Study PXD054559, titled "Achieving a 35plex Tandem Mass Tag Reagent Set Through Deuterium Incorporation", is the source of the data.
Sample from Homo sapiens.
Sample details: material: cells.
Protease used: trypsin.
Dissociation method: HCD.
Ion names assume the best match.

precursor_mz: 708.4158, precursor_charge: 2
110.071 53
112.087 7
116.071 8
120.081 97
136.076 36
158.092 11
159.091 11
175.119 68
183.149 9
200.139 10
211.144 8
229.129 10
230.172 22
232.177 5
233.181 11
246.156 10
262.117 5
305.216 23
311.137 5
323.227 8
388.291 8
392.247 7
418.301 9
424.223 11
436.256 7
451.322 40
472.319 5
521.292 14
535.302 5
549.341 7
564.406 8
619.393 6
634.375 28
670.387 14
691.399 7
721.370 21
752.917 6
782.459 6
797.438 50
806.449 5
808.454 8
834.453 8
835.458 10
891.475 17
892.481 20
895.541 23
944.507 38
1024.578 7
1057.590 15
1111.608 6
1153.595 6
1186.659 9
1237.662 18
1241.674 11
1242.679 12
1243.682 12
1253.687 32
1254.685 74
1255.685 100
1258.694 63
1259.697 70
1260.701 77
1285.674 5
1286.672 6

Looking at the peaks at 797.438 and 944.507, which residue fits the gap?
Between the peaks lies a gap of 147.069, matching phenylalanine (F), for which the residue mass is 147.068.

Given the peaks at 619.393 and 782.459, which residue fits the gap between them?
Observed 163.066, residue mass 163.063, matched to tyrosine (Y).

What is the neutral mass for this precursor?
1414.817 Da, found by subtracting 1.00728 from the m/z and multiplying the difference by 2.

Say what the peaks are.
y1 +R 175.119, y2 +A 246.156, y5 +FLI 619.393, y6 +Y 782.459, y7 +L 895.541, y8 +E 1024.578, b1 +[+304.2071]-S 392.247, b2 +E 521.292, b3 +L 634.375, b4 +Y 797.438, b5 +F 944.507, b6 +L 1057.590, y1-NH3 158.092, y2-NH3 229.129, internal LYF 424.223, imm(R-NH3) 112.087, imm(F) 120.081, imm(Y) 136.076, tag ion 305.216

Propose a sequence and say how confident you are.
[+304.2071]-SELYFLIAR
Reliability: 99%

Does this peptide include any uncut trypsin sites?
Zero.

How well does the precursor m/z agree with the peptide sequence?
The error is +1.8 ppm relative to the theoretical m/z of 708.4145.